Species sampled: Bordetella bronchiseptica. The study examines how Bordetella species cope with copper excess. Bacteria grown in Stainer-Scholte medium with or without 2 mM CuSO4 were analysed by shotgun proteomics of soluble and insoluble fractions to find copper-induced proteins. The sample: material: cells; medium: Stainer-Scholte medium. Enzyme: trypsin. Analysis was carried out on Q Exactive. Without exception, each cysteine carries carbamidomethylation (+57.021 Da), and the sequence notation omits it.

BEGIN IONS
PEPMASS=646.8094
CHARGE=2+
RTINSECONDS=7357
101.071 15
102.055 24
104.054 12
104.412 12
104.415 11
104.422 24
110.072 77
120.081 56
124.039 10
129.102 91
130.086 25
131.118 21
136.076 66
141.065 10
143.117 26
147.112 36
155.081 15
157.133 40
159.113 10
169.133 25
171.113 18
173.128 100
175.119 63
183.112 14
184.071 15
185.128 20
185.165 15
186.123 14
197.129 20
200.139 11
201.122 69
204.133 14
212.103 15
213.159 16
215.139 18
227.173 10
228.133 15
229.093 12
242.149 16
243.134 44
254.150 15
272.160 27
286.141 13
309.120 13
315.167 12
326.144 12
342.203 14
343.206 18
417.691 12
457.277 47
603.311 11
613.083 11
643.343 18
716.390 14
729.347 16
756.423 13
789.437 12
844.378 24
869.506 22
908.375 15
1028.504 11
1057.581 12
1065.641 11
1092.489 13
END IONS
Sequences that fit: {"SLALDM[+15.9949]DLERN": "90%"}
Monoisotopic mass: 1291.6078 Da
Mass error: -2.8 ppm
Bonds covered: 3 of 10
Organism: Bordetella bronchiseptica
Precursor neutral mass: 1291.604 Da
Order taken from the database: S1-L2, D5-N11
Explained peaks: 102.06 [immonium E], 104.05 [immonium M], 173.13 [a2], 183.11 [b2-H2O], 201.12 [b2], 254.15 [b3-H2O], 272.16 [b3], 844.38 [y7-CH4SO], 908.38 [y7], 1028.50 [y9-CH4SO], 1092.49 [y9]